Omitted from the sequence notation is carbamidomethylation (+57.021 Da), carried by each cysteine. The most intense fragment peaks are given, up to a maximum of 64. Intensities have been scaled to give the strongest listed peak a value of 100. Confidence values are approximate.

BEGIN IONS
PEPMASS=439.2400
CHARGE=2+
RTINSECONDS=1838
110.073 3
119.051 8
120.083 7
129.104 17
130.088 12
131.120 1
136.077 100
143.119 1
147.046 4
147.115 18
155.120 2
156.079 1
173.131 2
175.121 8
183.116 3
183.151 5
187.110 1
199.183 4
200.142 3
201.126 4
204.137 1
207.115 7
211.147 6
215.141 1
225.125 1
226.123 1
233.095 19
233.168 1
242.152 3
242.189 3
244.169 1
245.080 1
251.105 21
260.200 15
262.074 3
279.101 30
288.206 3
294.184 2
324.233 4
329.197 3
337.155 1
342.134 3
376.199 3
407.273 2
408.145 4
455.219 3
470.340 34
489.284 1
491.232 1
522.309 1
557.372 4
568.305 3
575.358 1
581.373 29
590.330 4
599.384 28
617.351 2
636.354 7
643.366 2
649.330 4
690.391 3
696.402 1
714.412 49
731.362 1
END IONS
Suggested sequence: YDEPLLK [0.70]; YDEPILK [0.30]
Neutral mass: 876.465 Da
Peak assignments for the leading candidate: 129.104 is y1-H2O, 130.088 is y1-NH3, 136.077 is immonium Y, 147.115 is y1, 183.151 is internal PL-CO, 211.147 is internal PL, 242.189 is y2-H2O, 245.080 is internal DE, 251.105 is a2, 260.200 is y2, 279.101 is b2, 324.233 is internal PLL, 342.134 is internal DEP, 408.145 is b3, 455.219 is internal DEPL, 470.340 is y4, 581.373 is y5-H2O, 599.384 is y5, 696.402 is y6-H2O, 714.412 is y6

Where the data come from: Organism: Homo sapiens. Peptides were fragmented with HCD.